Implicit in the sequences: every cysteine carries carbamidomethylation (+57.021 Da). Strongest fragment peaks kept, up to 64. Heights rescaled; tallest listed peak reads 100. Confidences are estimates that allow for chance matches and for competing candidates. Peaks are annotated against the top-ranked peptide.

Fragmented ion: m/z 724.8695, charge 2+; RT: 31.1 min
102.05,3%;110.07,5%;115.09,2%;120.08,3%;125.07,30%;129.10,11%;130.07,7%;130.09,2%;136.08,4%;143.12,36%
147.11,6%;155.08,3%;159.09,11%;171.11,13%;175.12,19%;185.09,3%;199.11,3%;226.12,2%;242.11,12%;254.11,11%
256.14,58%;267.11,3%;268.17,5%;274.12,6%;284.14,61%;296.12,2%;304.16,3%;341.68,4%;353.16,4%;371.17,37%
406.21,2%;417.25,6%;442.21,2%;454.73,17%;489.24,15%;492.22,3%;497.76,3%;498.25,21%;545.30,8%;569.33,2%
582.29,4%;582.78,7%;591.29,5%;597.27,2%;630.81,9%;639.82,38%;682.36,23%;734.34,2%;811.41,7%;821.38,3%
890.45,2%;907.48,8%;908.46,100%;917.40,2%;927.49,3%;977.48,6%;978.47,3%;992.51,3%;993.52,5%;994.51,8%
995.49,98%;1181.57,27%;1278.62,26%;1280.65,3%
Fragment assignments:
mz,ion
175.12,y1 +R
304.16,y2 +Q(+0.98)
417.25,y3 +L
545.30,y4 +Q
682.36,y5 +H
811.41,y6 +E
406.21,y6(2+)
908.46,y7 +P
454.73,y7(2+)
995.49,y8 +S
498.25,y8(2+)
1181.57,y9 +W
591.29,y9(2+)
1278.62,y10 +P
639.82,y10(2+)
171.11,b2 +AV
268.17,b3 +P
890.45,y7-H2O
977.48,y8-H2O
978.47,y8-NH3
489.24,y8-H2O(2+)
582.29,y9-H2O(2+)
582.78,y9-NH3(2+)
630.81,y10-H2O(2+)
143.12,a2
185.09,int. SP
256.14,int. PW-CO
267.11,int. EH
274.12,int. WS
284.14,int. PW
353.16,int. PWS-H2O
371.17,int. PWS
492.22,int. PEHQ
734.34,int. PEHQLQ(+0.98)
102.05,immonium E
110.07,immonium H
159.09,immonium W
Likeliest peptide: AVPWSPEHQLQ(+0.98)R
P(correct): 99%
Lower-ranked matches: nothing close
Monoisotopic mass: 1447.7208 Da; Mass error: +2.5 ppm; Matched intensity: 82%; Bonds covered: 10 of 11; Measured neutral mass: 1447.724 Da; Order not fixed by the main ion series: A1-V2

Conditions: Source species: Homo sapiens. Experimental condition: clinical group: histologically normal; time: adult; material: lung; extract: basic reversed-phase peptide fractionation; method: basic reversed-phase fractionation, LTQ Orbitrap Velos; fraction: 23. The peptide ions were fragmented by HCD.